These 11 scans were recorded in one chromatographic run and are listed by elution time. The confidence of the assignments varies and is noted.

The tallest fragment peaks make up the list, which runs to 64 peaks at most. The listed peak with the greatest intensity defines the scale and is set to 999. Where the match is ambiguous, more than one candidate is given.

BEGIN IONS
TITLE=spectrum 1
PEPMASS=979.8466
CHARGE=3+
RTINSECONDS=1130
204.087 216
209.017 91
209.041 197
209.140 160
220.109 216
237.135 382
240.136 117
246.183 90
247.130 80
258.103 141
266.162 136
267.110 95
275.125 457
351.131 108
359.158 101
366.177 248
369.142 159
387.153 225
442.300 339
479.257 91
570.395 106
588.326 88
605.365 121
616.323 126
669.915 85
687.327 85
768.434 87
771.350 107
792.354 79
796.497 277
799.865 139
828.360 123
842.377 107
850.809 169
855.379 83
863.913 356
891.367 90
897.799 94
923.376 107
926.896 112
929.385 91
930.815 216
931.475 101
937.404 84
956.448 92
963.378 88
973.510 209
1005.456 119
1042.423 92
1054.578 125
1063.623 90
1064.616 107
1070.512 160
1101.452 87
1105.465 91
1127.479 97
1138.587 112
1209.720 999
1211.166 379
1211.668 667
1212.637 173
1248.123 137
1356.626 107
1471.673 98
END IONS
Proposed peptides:
#1 AEGEKPTDKEAEANQKPSTKPEKPVVK with an M+2 precursor | 0.90
Modifications: none | Residues whose order the peaks leave open: A1-E4, P6-D8, K9-A13, N14-Q15, P17-K20, P21-E22, P24-V25, V26-K27
Identified fragments:
246.183	y2
359.158	a4
369.142	b4-H2O
387.153	b4
442.300	y4
570.395	y5
605.365	y11 2+
796.497	y7
799.865	b15 2+
828.360	b8
863.913	b16 2+
973.510	prec-NH3 3+
1054.578	y19 2+
1070.512	b20 2+
1209.720	y11
1211.166	y22 2+
1211.668	y22 2+ isotope
1356.626	b13

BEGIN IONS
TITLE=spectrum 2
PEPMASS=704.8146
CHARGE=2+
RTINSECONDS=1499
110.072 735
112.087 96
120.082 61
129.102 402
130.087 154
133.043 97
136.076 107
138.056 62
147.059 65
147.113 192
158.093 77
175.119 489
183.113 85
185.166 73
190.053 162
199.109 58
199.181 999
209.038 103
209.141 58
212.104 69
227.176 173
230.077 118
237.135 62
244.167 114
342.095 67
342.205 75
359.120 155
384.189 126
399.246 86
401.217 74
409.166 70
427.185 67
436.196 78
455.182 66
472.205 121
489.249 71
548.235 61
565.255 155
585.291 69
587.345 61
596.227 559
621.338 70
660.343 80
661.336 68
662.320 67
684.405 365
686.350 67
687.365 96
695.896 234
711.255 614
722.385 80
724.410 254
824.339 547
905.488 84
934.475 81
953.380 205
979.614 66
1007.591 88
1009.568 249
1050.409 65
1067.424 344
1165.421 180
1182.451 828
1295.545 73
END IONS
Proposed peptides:
#1 IIDNEIDC(cam)SC(pam)R | 0.75
Identified fragments:
112.087	imm(R-NH3)
133.043	imm(C(cam))
158.093	y1-NH3
175.119	y1
199.181	a2
227.176	b2
230.077	DN internal
342.205	b3
359.120	DNE internal
436.196	y3
472.205	IDNE internal
585.291	b5
596.227	y4
711.255	y5
824.339	y6
953.380	y7
1067.424	y8
1165.421	y9-NH3
1182.451	y9
1295.545	y10

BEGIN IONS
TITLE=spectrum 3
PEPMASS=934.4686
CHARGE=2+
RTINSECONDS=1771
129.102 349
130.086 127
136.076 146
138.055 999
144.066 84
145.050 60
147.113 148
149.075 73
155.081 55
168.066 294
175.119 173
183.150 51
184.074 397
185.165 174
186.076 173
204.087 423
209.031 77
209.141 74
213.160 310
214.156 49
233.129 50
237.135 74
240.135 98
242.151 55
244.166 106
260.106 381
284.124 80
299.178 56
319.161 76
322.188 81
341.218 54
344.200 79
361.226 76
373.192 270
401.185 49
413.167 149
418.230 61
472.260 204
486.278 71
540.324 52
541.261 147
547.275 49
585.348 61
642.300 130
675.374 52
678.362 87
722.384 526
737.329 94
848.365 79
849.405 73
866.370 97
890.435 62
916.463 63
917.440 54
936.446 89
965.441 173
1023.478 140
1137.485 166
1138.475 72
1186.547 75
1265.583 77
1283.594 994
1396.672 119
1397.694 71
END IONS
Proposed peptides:
#1 VLMQLPYSSC(pam)KEVGDK | 0.75
Identified fragments:
129.102	y1-H2O
130.086	y1-NH3
136.076	imm(Y)
147.113	y1
185.165	a2
213.160	b2
319.161	y3
344.200	b3
373.192	LMQ internal
418.230	y4
472.260	b4
486.278	LMQL internal
547.275	y5
585.348	b5
642.300	y11 2+
675.374	y6
737.329	PYSSC(pam)K internal
936.446	y8
1023.478	y9
1186.547	y10
1265.583	y11-H2O
1283.594	y11
1396.672	y12

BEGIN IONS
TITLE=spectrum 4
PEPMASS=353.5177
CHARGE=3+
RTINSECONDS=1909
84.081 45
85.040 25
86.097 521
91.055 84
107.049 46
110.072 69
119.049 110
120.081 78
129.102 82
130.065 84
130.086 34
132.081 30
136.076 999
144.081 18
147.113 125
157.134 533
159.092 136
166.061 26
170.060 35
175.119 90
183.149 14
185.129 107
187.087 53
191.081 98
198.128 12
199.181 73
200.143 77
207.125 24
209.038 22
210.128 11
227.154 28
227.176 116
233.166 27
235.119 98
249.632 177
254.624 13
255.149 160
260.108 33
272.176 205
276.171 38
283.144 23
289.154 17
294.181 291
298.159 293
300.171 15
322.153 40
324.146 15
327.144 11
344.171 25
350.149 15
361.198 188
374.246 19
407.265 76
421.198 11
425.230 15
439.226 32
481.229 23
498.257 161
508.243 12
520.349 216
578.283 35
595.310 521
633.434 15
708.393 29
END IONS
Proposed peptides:
#1 YWLPHWR with an M+1 precursor | 0.98
Modifications: none | Residues whose order the peaks leave open: Y1-W2
Identified fragments:
86.097	imm(L/I)
110.072	imm(H)
136.076	imm(Y)
159.092	imm(W)
175.119	y1
207.125	PH-CO internal
235.119	PH internal
249.632	y3 2+
272.176	WL-CO internal
298.159	y4 2+
300.171	WL internal
322.153	a2
324.146	HW internal
344.171	y2-NH3
350.149	b2
361.198	y2
421.198	PHW internal
439.226	y6-NH3 2+
481.229	y3-NH3
498.257	y3
578.283	y4-NH3
595.310	y4
708.393	y5

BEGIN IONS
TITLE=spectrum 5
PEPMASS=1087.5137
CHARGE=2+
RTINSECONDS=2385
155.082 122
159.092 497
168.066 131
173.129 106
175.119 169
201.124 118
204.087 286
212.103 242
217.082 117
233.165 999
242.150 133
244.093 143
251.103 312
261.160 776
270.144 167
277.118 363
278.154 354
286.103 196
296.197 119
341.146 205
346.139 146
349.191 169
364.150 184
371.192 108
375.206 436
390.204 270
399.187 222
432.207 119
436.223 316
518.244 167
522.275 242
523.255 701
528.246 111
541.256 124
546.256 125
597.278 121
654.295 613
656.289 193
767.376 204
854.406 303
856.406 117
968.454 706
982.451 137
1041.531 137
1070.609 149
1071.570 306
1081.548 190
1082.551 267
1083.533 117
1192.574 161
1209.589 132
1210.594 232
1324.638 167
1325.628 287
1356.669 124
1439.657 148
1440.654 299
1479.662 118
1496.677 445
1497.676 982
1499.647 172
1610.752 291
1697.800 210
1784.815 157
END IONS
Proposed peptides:
#1 LFESSLGDDQINSLMSSAMK with an M+1 precursor | 0.95
Modifications: none | Residues whose order the peaks leave open: L1-F2, S4-L6, M19-K20
Identified fragments:
173.129	SL-CO internal
201.124	SL internal
217.082	ES internal
233.165	a2
242.150	QI internal
244.093	DQ internal
261.160	b2
277.118	FE internal
278.154	y2
346.139	FES-H2O internal
349.191	y3
364.150	FES internal
390.204	b3
436.223	y4
523.255	y5
546.256	b5-H2O
654.295	y6
767.376	y7
854.406	y8
968.454	y9
1081.548	y10
1082.551	y10 isotope
1192.574	y11-NH3
1209.589	y11
1210.594	y11 isotope
1324.638	y12
1439.657	y13
1440.654	y13 isotope
1479.662	y14-NH3
1496.677	y14
1497.676	y14 isotope

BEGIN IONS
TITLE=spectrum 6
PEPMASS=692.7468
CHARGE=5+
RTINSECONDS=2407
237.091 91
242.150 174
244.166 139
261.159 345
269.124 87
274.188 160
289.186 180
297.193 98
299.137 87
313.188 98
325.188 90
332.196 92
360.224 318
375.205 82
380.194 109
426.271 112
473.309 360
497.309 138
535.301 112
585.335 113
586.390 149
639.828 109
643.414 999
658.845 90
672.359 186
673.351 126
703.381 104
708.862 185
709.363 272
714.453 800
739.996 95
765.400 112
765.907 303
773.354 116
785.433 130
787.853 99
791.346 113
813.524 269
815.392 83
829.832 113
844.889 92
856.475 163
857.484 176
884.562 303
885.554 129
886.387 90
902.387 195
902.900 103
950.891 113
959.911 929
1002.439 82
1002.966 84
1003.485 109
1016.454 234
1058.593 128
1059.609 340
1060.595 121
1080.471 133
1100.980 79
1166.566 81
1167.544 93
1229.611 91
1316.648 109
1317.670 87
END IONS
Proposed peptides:
#1 FLAQYKDHYC(cam)TFNDDIQGTASVAVAGLLAAAK with an M+1 precursor | 0.98
Modifications: carbamidomethylation on C10 | Residues whose order the peaks leave open: F1-L2, Q4-H8, C10-F12, G18-T19, A20-V22, A30-K32
Identified fragments:
242.150	IQ internal
261.159	b2
289.186	y3
313.188	LAQ internal
332.196	b3
360.224	y4
473.309	y5
586.390	y6
643.414	y7
714.453	y8
773.354	b19 3+
787.853	b12 2+
813.524	y9
844.889	b13 2+
884.562	y10
902.387	b14 2+
950.891	b15-H2O 2+
959.911	b15 2+
1003.485	b8
1016.454	b16 2+
1080.471	b17 2+
1166.566	b9

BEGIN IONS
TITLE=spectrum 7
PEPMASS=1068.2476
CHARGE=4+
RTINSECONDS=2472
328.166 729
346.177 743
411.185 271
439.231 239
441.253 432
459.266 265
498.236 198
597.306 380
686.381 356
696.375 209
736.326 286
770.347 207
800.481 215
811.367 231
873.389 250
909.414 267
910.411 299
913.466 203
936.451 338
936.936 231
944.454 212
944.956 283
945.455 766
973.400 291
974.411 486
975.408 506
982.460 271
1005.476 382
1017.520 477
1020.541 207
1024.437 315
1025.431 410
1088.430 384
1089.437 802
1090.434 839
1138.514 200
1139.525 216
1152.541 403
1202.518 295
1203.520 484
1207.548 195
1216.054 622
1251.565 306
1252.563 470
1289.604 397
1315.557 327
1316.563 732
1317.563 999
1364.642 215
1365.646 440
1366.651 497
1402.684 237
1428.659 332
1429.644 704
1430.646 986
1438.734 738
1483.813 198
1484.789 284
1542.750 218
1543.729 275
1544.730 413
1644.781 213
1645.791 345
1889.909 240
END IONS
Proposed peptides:
#1 LFEPHVFFPPTDFYTPNSDAESNDVLHFSTTNSPGWR with an M+1 precursor | 0.60
Identified fragments:
597.306	b10-H2O 2+
1005.476	y9
1017.520	b8
1152.541	y10
1207.548	y22-NH3 2+
1216.054	y22 2+
1289.604	y11
1365.646	b36 3+
1402.684	y12

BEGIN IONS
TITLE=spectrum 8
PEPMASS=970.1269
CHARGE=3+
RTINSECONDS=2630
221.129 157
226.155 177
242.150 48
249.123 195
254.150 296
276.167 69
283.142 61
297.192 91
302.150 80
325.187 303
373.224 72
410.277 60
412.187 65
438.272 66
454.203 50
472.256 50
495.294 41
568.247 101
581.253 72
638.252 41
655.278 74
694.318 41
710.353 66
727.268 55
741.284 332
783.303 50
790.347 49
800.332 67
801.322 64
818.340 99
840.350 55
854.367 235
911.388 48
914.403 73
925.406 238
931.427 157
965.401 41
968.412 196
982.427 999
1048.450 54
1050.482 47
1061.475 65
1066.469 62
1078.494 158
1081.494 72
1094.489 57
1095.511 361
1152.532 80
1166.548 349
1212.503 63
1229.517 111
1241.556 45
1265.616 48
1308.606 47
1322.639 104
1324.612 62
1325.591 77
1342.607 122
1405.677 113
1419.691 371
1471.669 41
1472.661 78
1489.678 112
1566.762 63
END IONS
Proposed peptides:
#1 TFYPGQGNNSYIFPGVALGAIC(cam)C(pam)MTR | 0.70
Identified fragments:
221.129	a2
242.150	ALG internal
249.123	b2
254.150	PGV internal
276.167	y2
283.142	PGQ internal
302.150	FPG internal
325.187	PGVA internal
412.187	b3
438.272	PGVAL internal
454.203	y7-H2O 2+
495.294	PGVALG internal
568.247	PGQGNN internal
581.253	y4
694.318	b6
710.353	y13 2+
741.284	y5
854.367	y6
925.406	y7
965.401	y8-NH3
982.427	y8
1048.450	b10-H2O
1066.469	b10
1078.494	y9-NH3
1095.511	y9
1166.548	y10
1212.503	b11-NH3
1229.517	b11
1265.616	y11
1322.639	y12
1325.591	b12-NH3
1342.607	b12
1419.691	y13
1471.669	b13-H2O
1472.661	b13-NH3
1489.678	b13
1566.762	y14

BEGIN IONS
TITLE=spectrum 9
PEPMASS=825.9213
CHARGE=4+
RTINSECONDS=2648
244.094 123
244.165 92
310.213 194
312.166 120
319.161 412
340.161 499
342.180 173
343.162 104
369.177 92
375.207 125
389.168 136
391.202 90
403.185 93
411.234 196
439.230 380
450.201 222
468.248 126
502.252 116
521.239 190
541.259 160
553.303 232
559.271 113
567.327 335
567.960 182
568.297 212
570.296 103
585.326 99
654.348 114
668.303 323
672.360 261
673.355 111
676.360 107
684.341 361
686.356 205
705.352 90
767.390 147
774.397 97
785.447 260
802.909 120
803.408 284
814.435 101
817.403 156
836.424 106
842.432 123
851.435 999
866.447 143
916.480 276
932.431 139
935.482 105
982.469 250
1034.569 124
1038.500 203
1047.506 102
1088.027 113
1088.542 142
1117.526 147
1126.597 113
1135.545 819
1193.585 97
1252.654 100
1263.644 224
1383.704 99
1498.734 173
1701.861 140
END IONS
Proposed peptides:
#1 LSSDVVALMPLVENMPGGGAVKPGDVVFAMN(deam)GK | 0.95
Modifications: deamidation on N31 | Residues whose order the peaks leave open: L1-D4, V6-A7, P10-L11, V12-M15, G18-V21, G24-D25, N31-K33
Identified fragments:
244.094	EN internal
310.213	PLV internal
319.161	y3
340.161	PGGGA internal
343.162	VEN internal
369.177	PGDV internal
389.168	SSDV internal
403.185	b4
439.230	PGGGAV internal
450.201	y4
468.248	PGDVV internal
502.252	b5
521.239	y5
559.271	y11-H2O 2+
567.960	y18 3+
568.297	y18 3+ isotope
654.348	b7-H2O
668.303	y6
672.360	b7
673.355	y13-NH3 2+
684.341	PLVENM internal
774.397	y16 2+
785.447	b8
802.909	y17 2+
842.432	y18-H2O 2+
851.435	y18 2+
866.447	y8
916.480	b9
1038.500	y10
1088.027	y22 2+
1117.526	y11-H2O
1135.545	y11
1263.644	y12
1498.734	y30-NH3 2+
1701.861	y18

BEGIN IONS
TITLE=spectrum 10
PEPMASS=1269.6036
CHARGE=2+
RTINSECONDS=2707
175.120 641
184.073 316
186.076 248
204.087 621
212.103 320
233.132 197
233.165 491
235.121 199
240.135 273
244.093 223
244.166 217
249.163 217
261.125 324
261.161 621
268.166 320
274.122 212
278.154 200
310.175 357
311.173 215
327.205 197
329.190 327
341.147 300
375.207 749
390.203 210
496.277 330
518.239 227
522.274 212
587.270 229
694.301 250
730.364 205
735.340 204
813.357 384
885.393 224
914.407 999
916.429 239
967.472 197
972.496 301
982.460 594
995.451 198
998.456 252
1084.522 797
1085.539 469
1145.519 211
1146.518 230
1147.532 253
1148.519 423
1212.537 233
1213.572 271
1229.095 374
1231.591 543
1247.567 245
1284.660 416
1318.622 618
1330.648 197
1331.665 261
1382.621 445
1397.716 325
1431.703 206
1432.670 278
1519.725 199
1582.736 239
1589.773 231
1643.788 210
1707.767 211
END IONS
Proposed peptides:
#1 FLESAGLIDN(deam)M(ox)VFGITSDDSVYK | 0.80
#2 FLESAGLIDNM(ox)VFGITSDDSVYK with an M+1 precursor | 0.10
A deamidated peptide is hard to tell from a heavier isotope of the unmodified one.
Identified fragments, assuming the first:
233.165	a2
261.161	b2
310.175	y2
390.203	b3
496.277	y4
813.357	y7
914.407	y8
967.472	y17 2+
1084.522	y10
1213.572	y11-H2O
1231.591	y11
1330.648	y12
1707.767	y15

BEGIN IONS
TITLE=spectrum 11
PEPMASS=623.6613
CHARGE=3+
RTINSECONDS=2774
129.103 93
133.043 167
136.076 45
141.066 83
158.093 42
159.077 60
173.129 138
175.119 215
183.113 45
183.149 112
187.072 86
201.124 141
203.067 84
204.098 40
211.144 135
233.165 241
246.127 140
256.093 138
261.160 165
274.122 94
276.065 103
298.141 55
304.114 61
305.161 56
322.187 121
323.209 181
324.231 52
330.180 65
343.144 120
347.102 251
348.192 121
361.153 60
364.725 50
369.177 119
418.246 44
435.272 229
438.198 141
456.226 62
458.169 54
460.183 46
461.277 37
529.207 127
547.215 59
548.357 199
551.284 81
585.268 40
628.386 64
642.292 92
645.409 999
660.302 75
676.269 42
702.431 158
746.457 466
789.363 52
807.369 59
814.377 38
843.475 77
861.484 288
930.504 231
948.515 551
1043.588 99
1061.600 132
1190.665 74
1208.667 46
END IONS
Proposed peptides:
#1 ADC(cam)LSIFLSDTPLLFR with an M+1 precursor | 0.99
Modifications: carbamidomethylation on C3 | Residues whose order the peaks leave open: A1-D2
Identified fragments:
133.043	imm(C(cam))
158.093	y1-NH3
159.077	a2
173.129	LS-CO internal
175.119	y1
183.113	LS-H2O internal
183.149	PL-CO internal
187.072	b2
201.124	LS internal
203.067	SD internal
211.144	PL internal
233.165	IF-CO internal
246.127	C(cam)L-CO internal
261.160	IF internal
274.122	C(cam)L internal
276.065	DC(cam) internal
304.114	SDT internal
305.161	y2-NH3
322.187	y2
323.209	y5 2+
324.231	PLL internal
330.180	SIF-H2O internal
343.144	C(cam)LS-H2O internal
347.102	b3
348.192	SIF internal
361.153	C(cam)LS internal
364.725	y6-H2O 2+
418.246	y3-NH3
435.272	y3
460.183	b4
461.277	LSIF internal
529.207	b5-H2O
547.215	b5
548.357	y4
628.386	y5-NH3
642.292	b6-H2O
645.409	y5
660.302	b6
746.457	y6
789.363	b7-H2O
807.369	b7
843.475	y7-H2O
861.484	y7
930.504	y8-H2O
948.515	y8
1043.588	y9-H2O
1061.600	y9
1190.665	y10-H2O
1208.667	y10

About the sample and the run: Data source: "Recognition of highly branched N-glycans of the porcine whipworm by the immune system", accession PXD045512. The sample material stems from Trichuris suis. Digestion protease: trypsin. MS/MS acquired on Q Exactive.